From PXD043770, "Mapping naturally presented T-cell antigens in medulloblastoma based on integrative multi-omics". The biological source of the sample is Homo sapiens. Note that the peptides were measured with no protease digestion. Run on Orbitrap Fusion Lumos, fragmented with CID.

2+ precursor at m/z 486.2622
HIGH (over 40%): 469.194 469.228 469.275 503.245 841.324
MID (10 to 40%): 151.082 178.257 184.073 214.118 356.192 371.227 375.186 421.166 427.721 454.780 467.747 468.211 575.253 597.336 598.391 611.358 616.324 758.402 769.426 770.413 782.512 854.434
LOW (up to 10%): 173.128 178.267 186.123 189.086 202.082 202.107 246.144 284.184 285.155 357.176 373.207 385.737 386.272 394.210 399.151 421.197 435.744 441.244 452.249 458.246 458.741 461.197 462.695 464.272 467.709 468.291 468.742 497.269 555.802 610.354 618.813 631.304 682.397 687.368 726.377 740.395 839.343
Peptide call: NVAAIQEQV - 99%
Elemental formula: C41H70N12O15
Precursor error: +1.5 ppm
Share of listed intensity explained: 40%
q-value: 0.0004
Source protein: Hsp70-binding protein 1 (HSPBP1, Q9NZL4)
Position in protein: 175-183
Neutral mass: 970.510 Da
Marked peaks:
186.123	a2
214.118	b2
246.144	y2
285.155	b3
356.192	b4
357.176	y3-H2O
375.186	y3
452.249	b5-NH3
469.275	b5
503.245	y4
597.336	b6
616.324	y5
687.368	y6
726.377	b7
740.395	y7-H2O
758.402	y7
854.434	b8